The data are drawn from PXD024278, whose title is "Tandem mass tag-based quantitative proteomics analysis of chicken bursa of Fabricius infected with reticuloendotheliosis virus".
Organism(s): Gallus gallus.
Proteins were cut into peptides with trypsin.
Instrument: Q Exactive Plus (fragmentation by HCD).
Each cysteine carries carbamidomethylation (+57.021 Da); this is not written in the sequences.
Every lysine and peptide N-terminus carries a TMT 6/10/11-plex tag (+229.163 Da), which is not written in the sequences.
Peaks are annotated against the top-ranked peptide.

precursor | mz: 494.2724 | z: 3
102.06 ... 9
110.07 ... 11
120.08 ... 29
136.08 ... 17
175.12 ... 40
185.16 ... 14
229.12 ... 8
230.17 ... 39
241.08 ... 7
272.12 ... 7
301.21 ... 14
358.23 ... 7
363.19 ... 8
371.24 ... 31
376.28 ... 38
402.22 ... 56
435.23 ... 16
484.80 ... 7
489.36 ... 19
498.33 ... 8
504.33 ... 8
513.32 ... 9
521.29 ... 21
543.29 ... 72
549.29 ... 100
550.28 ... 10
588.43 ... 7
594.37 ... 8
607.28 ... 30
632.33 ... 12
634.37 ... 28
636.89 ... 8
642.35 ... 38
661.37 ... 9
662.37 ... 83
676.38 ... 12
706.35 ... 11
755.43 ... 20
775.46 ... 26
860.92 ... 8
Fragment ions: imm. F = 120.08, y1 = 175.12, DL internal = 229.12, intact tag = 230.17, VGD internal = 272.12, y3-CH4SO = 371.24, b2 = 402.22, y3 = 435.23, a3 = 521.29, y5-CH4SO = 543.29, b3 = 549.29, y5 = 607.28, a4 = 634.37, y6-CH4SO = 642.35, b4 = 662.37, y6 = 706.35, b5 = 775.46
Sequences that fit:
1. GDFILVGDLM(ox)R (firm)
Modified residues: oxidation on M10
Formula: C63[13C]4H110N15[15N]O19S
Matched intensity: 70%
Protein: DNA damage-binding protein 1 (DDB1, Q805F9)
Location: 918-928
Order not fixed by the main ion series: G1-D2, G7-D8, L9-M10